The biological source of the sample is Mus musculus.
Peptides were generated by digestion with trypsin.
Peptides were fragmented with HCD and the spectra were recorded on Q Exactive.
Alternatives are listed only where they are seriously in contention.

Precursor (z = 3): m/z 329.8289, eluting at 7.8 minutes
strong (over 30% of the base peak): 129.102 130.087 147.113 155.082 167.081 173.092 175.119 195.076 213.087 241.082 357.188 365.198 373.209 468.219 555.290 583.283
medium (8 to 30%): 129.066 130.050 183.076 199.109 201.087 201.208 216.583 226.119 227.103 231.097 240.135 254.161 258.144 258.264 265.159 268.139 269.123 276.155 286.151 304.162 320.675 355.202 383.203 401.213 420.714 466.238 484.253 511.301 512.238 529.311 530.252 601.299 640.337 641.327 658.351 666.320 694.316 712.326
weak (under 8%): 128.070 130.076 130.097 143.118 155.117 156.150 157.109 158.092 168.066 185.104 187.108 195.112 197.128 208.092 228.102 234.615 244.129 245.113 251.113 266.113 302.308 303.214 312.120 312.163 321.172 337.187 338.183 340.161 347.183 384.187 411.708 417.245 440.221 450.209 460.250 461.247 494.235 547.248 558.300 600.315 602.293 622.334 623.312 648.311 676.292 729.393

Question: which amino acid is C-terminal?
Lysine (K)

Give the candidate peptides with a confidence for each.
- EEAERPEK (99%)

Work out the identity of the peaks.
* 129.102 = y1-H2O
* 130.087 = y1-NH3
* 147.113 = y1
* 187.108 = y3++
* 231.097 = a2
* 241.082 = b2-H2O
* 258.144 = y2-H2O
* 265.159 = y4++
* 276.155 = y2
* 312.120 = b3-H2O
* 320.675 = y5-H2O++
* 355.202 = y3-H2O
* 357.188 = internal AER
* 365.198 = y6++
* 373.209 = y3
* 383.203 = internal ERP
* 420.714 = y7-H2O++
* 511.301 = y4-H2O
* 529.311 = y4
* 640.337 = y5-H2O
* 641.327 = y5-NH3
* 658.351 = y5
* 694.316 = b6-H2O
* 712.326 = b6
* 729.393 = y6